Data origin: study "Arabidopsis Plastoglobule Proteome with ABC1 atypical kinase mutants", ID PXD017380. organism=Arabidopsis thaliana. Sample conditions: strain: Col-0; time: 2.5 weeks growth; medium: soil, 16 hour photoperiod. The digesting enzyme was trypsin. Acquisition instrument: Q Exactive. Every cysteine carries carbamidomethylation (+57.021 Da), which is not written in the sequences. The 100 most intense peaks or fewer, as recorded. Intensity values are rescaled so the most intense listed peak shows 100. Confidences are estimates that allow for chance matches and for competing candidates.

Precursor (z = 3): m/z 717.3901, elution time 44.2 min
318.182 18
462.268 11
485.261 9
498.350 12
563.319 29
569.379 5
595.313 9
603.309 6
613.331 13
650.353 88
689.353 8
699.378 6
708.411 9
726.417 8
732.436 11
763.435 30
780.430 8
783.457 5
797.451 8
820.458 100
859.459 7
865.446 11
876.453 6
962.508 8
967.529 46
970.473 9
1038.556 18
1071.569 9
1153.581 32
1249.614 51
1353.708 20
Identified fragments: internal FGL = 318.182; y4 = 462.268; y5 = 563.319; b6-H2O = 595.313; b6 = 613.331; y6 = 650.353; b7-H2O = 708.411; b7 = 726.417; y7 = 763.435; b8-NH3 = 780.430; b8 = 797.451; y8 = 820.458; y9 = 967.529; y10 = 1038.556; y11 = 1153.581; y13 = 1353.708
ID: SILGNQIASIDAFGLSTTSVR (99%)
Formula: C93H156N26O32
Calculated mass: 2149.1379 Da
Error: +4.9 ppm
Cleavages seen: 11 of 20
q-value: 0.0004
Observed mass: 2149.148 Da
Peptide ends: one end was not made by the enzyme
Residues the ladder does not order: S1-Q6, S9-I10, T18-R21